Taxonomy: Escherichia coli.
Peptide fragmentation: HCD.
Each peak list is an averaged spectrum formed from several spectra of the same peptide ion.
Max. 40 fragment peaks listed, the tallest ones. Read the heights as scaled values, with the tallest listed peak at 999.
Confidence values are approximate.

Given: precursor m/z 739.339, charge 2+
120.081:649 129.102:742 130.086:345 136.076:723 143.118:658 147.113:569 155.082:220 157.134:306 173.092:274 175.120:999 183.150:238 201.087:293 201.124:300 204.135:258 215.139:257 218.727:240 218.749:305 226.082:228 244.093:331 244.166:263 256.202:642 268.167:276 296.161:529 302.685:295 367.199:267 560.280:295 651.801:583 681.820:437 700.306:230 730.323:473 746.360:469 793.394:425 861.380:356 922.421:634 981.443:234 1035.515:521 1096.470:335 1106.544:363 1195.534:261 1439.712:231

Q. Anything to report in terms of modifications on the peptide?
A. Yes, this peptide carries cyclisation to pyroglutamate on E1.

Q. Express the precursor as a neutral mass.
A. Result 1476.663 Da; calc: (m/z − 1.00728) × 2.

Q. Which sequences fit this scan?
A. E(-18.01)AIASYDWAENAR, probability 99%

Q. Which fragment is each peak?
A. 136.076: Imm-Y; 155.082: a2; 175.120: y1; 268.167: a3; 296.161: b3; 367.199: b4; 560.280: y5; 746.360: y6; 861.380: y7

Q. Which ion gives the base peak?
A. That's y1 at m/z 175.120, in other words the last residue (R), charge 1+.

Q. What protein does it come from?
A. Phospholipase A1 (pldA, P0A921), residues 71 to 83.

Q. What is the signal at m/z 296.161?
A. The peak at m/z 296.161 comes from b3, that is, the first 3 residues (EAI), charge 1+.